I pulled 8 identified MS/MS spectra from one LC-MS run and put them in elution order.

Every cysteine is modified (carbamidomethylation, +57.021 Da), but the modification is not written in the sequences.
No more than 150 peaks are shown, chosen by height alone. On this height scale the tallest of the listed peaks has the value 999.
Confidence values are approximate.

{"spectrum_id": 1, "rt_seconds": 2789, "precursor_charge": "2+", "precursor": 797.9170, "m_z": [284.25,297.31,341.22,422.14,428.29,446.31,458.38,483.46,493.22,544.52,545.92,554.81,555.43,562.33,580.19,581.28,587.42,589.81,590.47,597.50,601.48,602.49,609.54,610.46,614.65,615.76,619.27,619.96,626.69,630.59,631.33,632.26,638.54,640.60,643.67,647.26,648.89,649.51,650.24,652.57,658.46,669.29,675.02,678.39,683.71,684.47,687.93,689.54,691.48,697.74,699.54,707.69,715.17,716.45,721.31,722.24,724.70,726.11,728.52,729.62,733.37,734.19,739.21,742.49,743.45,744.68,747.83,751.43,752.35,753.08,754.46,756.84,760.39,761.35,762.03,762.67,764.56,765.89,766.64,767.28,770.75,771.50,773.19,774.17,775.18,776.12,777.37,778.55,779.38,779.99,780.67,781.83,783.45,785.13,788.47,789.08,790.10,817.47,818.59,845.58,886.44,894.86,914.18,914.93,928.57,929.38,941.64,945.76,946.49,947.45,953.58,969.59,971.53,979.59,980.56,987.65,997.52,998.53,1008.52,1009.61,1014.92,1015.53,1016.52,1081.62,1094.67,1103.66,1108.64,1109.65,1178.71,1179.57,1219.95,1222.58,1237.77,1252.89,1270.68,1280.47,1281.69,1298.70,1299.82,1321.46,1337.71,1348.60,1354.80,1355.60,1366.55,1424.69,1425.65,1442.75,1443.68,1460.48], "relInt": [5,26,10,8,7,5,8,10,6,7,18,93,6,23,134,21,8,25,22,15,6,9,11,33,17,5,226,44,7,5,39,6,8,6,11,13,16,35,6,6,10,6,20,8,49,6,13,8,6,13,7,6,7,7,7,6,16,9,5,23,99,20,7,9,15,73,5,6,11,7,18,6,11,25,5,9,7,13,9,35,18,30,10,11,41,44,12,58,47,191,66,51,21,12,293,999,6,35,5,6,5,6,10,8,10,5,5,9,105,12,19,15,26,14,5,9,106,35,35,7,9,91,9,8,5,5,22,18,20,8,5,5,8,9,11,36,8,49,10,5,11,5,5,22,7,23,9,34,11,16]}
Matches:
* EVEER(+6.02)PAPTPWGSK(+6.02) (very strong, 99%)
PTMs: a heavy SILAC label on R5 and a heavy SILAC label on K14; Intensity explained: 51%
Labelled peaks: 789.08 (precursor-H2O++), 619.27 (y11++), 580.19 (y5), 997.52 (b9-H2O), 946.49 (y9), 733.37 (y13++), 554.81 (y10++), 1015.53 (b9), 778.55 (y7), 1298.70 (b11), 631.33 (b5-H2O), 817.47 (b7), 1442.75 (b13), 297.31 (y3), 761.35 (y7-NH3), 1424.69 (b13-H2O), 562.33 (y5-H2O), 1108.64 (y10), 1355.60 (b12), 581.28 (y5 iso1), 1109.65 (y10 iso1), 947.45 (y9 iso1), 1443.68 (b13 iso1), 1299.82 (b11 iso1), 1016.52 (b9 iso1), 632.26 (b5-H2O iso1), 818.59 (b7 iso1)

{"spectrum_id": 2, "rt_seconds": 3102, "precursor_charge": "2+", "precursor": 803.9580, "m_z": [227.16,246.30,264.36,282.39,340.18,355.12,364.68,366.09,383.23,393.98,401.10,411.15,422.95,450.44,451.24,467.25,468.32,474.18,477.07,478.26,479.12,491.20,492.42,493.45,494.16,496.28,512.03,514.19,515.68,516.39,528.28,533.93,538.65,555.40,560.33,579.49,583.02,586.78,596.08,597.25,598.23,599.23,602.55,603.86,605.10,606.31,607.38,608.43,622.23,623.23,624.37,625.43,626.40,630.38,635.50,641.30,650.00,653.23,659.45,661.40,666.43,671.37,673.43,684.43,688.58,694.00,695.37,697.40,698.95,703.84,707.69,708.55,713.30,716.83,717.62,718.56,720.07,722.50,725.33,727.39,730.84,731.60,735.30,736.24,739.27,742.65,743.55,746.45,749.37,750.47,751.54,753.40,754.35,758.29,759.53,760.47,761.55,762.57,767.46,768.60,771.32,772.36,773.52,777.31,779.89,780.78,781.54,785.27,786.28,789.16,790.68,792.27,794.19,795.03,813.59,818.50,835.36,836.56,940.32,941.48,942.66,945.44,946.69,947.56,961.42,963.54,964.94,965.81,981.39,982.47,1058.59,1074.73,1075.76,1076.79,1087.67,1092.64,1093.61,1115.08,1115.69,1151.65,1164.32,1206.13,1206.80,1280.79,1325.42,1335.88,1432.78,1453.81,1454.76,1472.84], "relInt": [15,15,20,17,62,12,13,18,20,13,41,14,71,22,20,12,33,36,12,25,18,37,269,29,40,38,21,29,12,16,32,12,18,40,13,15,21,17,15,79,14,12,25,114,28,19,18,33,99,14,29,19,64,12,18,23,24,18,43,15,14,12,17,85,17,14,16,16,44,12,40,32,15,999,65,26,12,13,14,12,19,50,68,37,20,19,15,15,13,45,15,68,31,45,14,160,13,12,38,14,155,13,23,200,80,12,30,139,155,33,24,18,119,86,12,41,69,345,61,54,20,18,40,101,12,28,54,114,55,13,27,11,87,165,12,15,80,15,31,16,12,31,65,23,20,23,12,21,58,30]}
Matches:
* SSPEIQEPIK(+6.02)PLEK(+6.02) (very strong, 99%)
PTMs: a heavy SILAC label on K10 and a heavy SILAC label on K14; Intensity explained: 47%; Protein: RAB11-binding protein RELCH (Relch, Q148V7); Protein positions: 243-256
Labelled peaks: 716.83 (y12++), 836.56 (y7), 492.42 (y4), 1076.79 (y9-NH3), 760.47 (y13++), 771.32 (b7), 965.81 (y8), 603.86 (y10++), 947.56 (y8-H2O), 1075.76 (y9-H2O), 1093.61 (y9), 753.40 (b7-H2O), 1206.80 (y10), 626.40 (y5), 1454.76 (b13), 981.39 (b9), 401.10 (b4), 818.50 (y7-H2O), 496.28 (b5-H2O), 608.43 (y5-H2O), 1115.69 (b10), 624.37 (b6-H2O), 514.19 (b5), 493.45 (y4 iso1), 963.54 (b9-H2O), 1335.88 (y11), 982.47 (b9 iso1), 772.36 (b7 iso1)

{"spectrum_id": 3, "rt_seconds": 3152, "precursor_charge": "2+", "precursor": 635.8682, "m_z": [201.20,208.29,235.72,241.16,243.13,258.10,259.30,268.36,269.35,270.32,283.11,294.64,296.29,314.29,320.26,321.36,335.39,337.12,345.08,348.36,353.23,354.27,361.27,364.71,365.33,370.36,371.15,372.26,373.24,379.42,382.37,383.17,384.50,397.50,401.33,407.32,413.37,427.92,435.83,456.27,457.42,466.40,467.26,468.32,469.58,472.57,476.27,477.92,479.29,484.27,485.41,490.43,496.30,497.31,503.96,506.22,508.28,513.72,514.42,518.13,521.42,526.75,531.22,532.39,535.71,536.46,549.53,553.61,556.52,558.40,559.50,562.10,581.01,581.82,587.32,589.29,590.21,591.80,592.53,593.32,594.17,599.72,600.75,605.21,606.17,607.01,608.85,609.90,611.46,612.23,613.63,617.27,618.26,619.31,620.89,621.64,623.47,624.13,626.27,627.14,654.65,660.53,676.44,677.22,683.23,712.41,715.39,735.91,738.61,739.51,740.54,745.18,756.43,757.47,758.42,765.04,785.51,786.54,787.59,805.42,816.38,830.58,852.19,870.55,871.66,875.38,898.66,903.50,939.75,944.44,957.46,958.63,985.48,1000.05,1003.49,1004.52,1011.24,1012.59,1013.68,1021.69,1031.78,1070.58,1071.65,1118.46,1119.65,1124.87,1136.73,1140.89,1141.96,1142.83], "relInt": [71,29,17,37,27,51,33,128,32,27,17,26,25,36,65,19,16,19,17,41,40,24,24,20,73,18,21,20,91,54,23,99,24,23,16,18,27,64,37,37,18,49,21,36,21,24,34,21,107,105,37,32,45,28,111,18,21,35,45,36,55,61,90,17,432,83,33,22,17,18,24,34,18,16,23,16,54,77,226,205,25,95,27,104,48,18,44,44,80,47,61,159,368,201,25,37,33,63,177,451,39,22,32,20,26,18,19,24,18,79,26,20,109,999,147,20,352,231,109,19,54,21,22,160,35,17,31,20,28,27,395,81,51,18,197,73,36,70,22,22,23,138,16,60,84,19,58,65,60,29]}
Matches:
* SLLSLPEK(+6.02)EDK(+6.02) (very strong, 99%)
PTMs: a heavy SILAC label on K8 and a heavy SILAC label on K11; Intensity explained: 40%; Protein: Cell division cycle and apoptosis regulator protein 1 (Ccar1, Q8CH18); Protein positions: 786-796
Labelled peaks: 757.47 (y6), 627.14 (precursor-H2O++), 535.71 (y9++), 957.46 (y8), 592.53 (y10++), 1003.49 (b9), 870.55 (y7), 758.42 (y6 iso1), 1070.58 (y9), 268.36 (y2), 479.29 (y8++), 383.17 (b4-H2O), 373.24 (a4), 531.22 (y4), 958.63 (y8 iso1), 611.46 (b6), 1004.52 (b9 iso1), 201.20 (b2), 496.30 (b5-H2O), 314.29 (b3), 871.66 (y7 iso1), 296.29 (b3-H2O), 532.39 (y4 iso1), 1071.65 (y9 iso1)

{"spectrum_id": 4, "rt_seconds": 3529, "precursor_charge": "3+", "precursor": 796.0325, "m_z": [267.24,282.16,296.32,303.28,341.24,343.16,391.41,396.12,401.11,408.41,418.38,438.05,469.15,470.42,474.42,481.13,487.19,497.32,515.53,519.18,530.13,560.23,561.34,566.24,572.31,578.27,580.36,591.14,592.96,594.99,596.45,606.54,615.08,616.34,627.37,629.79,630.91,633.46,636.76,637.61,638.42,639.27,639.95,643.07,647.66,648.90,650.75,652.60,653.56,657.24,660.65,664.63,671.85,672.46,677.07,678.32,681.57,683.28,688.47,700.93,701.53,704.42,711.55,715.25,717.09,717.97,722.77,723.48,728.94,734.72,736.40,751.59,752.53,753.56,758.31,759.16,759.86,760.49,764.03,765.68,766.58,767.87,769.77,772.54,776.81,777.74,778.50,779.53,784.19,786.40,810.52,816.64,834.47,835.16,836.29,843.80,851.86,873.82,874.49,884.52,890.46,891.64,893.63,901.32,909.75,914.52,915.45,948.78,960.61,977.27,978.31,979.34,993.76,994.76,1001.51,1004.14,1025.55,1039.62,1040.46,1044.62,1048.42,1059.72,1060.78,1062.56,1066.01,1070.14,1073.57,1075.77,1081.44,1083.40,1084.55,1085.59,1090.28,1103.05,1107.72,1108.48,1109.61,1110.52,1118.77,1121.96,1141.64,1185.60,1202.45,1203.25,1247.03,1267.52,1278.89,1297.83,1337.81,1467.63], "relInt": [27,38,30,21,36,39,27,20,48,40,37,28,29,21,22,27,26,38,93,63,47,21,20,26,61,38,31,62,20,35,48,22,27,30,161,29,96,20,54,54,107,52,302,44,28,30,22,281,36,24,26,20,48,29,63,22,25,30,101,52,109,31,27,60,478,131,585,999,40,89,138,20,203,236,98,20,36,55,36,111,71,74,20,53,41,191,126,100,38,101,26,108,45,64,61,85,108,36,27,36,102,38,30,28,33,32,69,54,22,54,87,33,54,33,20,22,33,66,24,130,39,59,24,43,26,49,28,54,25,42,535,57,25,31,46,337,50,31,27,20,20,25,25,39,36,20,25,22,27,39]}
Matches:
* AFPDHFTYEPHEVDATQGYR(+6.02) (very strong, 99%)
PTMs: a heavy SILAC label on R20; Intensity explained: 27%; Protein: Glycogen [starch] synthase, muscle (Gys1, Q9Z1E4); Protein positions: 616-635
Labelled peaks: 723.48 (y18+++), 1084.55 (y18++), 1108.48 (b9), 639.95 (y11++), 736.40 (b12++ or b19+++), 1044.62 (y9), 701.53 (y6), 816.64 (y7 or b7), 630.91 (y11-H2O++), 843.80 (b14++), 1109.61 (b9 iso1), 1278.89 (y11)

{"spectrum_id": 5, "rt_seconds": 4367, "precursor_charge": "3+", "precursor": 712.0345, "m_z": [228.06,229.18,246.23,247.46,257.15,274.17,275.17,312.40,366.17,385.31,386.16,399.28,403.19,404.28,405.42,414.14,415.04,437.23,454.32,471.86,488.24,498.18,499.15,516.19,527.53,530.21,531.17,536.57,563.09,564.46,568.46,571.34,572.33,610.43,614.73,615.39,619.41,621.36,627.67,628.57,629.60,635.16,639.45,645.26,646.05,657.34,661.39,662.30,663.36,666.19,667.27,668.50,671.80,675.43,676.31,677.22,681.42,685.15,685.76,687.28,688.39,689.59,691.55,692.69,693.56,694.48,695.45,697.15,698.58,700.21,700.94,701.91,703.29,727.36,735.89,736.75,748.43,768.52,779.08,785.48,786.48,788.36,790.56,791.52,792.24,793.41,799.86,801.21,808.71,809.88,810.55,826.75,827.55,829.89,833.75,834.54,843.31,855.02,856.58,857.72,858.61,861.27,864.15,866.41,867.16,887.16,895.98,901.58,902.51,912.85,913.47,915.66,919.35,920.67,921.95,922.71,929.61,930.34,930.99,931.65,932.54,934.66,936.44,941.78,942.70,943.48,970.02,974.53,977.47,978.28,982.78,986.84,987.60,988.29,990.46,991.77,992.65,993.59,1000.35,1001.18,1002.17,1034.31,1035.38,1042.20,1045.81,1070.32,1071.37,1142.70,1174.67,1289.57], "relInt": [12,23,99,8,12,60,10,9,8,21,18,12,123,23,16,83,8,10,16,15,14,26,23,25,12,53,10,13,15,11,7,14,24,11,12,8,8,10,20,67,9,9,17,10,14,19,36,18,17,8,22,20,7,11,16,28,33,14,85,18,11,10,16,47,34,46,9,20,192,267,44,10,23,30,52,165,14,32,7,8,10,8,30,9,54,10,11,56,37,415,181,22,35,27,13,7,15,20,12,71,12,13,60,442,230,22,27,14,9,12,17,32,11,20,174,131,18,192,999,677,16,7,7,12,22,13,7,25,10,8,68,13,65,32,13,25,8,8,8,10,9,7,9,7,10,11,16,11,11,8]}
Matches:
* CLELFSELAEDK(+6.02)ENYK(+6.02)K(+6.02) (very strong, 99%)
PTMs: a heavy SILAC label on K12, a heavy SILAC label on K16 and a heavy SILAC label on K17; Intensity explained: 41%; Protein: Heat shock protein HSP 90-beta (Hsp90ab1, P11499); Protein positions: 412-428
Labelled peaks: 930.99 (y15++), 866.41 (y14++), 809.88 (y13++), 921.95 (y15-H2O++), 736.75 (y12++), 403.19 (b3), 246.23 (a2), 414.14 (y6++), 628.57 (y10++), 987.60 (y16++), 274.17 (b2), 827.55 (y6), 498.18 (b4-H2O), 991.77 (b16++), 516.19 (b4), 974.53 (b8-H2O), 404.28 (b3 iso1), 942.70 (y7)

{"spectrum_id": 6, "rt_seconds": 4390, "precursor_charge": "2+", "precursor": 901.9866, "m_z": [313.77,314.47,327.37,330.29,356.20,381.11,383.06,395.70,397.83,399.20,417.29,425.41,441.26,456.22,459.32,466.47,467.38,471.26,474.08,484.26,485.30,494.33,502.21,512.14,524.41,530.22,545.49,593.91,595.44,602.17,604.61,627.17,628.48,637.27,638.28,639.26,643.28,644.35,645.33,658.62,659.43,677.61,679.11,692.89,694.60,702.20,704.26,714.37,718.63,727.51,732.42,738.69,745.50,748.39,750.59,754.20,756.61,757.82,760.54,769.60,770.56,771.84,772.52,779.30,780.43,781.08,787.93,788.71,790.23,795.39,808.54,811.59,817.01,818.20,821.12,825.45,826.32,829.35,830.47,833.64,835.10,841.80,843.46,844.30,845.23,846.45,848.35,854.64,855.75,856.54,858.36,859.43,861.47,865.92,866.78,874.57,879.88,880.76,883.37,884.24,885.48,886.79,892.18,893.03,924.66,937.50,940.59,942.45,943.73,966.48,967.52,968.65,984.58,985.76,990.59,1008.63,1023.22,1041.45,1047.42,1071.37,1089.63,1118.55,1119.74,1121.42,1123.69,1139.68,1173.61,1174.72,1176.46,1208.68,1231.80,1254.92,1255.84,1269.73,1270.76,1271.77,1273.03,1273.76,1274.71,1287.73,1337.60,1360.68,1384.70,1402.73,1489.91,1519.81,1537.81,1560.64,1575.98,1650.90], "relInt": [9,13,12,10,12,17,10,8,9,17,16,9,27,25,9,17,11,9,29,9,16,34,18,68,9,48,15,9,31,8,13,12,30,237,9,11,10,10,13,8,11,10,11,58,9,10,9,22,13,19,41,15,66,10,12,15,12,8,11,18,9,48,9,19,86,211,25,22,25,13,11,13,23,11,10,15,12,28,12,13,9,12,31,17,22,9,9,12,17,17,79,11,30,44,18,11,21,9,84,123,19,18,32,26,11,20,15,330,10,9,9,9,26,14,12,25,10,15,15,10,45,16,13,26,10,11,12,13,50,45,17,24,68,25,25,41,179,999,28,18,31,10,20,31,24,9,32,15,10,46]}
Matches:
* IEASEPSFPLHESILK(+6.02) (very strong, 99%)
PTMs: a heavy SILAC label on K16; Intensity explained: 50%; Protein: Lamina-associated polypeptide 2, isoforms alpha/zeta (Tmpo, Q61033); Protein positions: 484-499
Labelled peaks: 1273.76 (y11), 942.45 (y8), 637.27 (y11++), 781.08 (y14++), 1255.84 (y11-H2O), 512.14 (b5-H2O), 745.50 (y13++), 530.22 (b5), 1650.90 (b15), 1208.68 (b11), 1089.63 (y9), 732.42 (y6), 1537.81 (b14), 843.46 (b8-H2O), 595.44 (y5), 1337.60 (b12), 1402.73 (y12), 861.47 (b8), 1274.71 (y11 iso1), 1489.91 (y13), 1384.70 (y12-H2O), 844.30 (b8-H2O iso1)

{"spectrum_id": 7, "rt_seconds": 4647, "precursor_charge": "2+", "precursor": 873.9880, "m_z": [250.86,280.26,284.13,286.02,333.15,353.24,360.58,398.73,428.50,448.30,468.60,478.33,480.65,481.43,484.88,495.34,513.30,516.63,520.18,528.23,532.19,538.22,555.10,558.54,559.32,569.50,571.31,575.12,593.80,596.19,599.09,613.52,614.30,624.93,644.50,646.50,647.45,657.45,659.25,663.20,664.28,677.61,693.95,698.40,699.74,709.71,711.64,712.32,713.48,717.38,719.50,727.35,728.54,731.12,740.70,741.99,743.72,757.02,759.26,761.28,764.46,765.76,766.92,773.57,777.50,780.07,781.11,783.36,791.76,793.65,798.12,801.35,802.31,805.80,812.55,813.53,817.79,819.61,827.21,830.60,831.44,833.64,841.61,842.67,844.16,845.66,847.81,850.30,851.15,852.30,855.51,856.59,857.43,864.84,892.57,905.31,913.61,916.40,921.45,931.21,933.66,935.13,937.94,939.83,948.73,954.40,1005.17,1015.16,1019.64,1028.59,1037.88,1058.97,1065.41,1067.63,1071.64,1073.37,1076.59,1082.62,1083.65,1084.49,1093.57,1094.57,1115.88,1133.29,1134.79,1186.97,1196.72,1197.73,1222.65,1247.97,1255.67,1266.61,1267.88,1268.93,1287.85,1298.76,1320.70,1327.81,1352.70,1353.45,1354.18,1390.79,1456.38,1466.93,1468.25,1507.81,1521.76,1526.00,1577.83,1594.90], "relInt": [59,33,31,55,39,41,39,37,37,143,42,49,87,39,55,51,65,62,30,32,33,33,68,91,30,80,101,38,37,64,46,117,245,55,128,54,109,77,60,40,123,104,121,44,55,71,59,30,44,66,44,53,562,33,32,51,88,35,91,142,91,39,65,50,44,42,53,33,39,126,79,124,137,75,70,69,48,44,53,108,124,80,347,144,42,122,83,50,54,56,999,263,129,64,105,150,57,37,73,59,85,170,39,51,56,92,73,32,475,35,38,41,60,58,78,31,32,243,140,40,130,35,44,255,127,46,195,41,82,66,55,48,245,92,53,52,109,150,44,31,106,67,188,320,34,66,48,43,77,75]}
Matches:
* SK(+6.02)EEALELINGYIQK(+6.02) (very strong, 99%)
PTMs: a heavy SILAC label on K2 and a heavy SILAC label on K15; Intensity explained: 26%; Protein: Peptidyl-prolyl cis-trans isomerase NIMA-interacting 1 (Pin1, Q9QUR7); Protein positions: 83-97
Labelled peaks: 728.54 (y6), 1019.64 (b9), 841.61 (y7), 1466.93 (b13), 614.30 (y5), 1267.88 (y11), 1196.72 (y10), 842.67 (y7 iso1), 793.65 (b7), 664.28 (b6), 647.45 (b6-NH3), 830.60 (y14++), 677.61 (b12++), 1268.93 (y11 iso1), 1577.83 (b14-NH3), 1594.90 (b14), 1507.81 (y13-H2O), 646.50 (b6-H2O), 1526.00 (y13), 1197.73 (y10 iso1)

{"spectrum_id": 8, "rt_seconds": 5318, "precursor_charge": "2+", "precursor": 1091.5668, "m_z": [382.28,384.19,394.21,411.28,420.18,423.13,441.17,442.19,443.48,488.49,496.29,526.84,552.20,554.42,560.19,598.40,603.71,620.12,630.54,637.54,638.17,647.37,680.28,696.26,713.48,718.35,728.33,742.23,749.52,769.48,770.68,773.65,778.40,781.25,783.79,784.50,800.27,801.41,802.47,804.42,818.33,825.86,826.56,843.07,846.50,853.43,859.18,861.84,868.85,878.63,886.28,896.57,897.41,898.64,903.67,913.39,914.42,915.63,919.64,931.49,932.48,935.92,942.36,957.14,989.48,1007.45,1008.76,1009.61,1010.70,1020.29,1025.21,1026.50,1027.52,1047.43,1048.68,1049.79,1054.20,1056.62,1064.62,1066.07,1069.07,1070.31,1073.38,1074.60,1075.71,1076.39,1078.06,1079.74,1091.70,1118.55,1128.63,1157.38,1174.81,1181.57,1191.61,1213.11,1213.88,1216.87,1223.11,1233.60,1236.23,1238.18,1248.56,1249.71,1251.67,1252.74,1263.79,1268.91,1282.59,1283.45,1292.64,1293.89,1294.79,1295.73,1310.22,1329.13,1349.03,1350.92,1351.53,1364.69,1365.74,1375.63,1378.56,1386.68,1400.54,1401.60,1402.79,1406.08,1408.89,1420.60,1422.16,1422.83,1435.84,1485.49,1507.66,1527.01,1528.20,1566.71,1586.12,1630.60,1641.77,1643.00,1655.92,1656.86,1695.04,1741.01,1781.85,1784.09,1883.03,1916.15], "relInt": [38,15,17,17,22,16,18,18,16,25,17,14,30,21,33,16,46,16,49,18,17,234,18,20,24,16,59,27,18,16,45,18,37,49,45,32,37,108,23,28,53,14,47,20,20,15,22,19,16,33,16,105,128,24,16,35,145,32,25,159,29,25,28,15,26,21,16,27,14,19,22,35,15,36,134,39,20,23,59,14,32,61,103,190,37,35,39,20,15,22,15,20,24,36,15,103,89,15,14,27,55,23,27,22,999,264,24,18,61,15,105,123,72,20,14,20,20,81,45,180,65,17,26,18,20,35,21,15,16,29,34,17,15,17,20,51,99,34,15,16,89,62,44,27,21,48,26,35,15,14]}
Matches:
* TNLIVNYLPQNMTQEELR(+6.02) (strong, 90%)
PTMs: a heavy SILAC label on R18; Intensity explained: 32%; Protein: ELAV-like protein 1 (Elavl1, P70372); Protein positions: 20-37
Labelled peaks: 1251.67 (y10), 1252.74 (y10 iso1), 1364.69 (y11), 931.49 (b8), 914.42 (b8-NH3), 801.41 (b7-NH3), 1641.77 (y13), 1365.74 (y11 iso1), 1741.01 (y14), 1026.50 (y8), 552.20 (y4), 932.48 (b8 iso1), 1233.60 (y10-H2O), 802.47 (b7-NH3 iso1), 1027.52 (y8 iso1)

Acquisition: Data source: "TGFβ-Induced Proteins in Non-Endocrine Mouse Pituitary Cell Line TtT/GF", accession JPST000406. The sample analysed here came from Mus musculus. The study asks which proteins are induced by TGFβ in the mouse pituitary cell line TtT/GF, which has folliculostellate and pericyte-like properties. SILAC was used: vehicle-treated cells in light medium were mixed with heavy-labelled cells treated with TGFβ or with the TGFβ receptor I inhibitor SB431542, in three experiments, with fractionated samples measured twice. Proteins were digested with trypsin. Instrument of acquisition: LTQ Orbitrap. Fragment masses are of low resolution, good to about 0.5 m/z.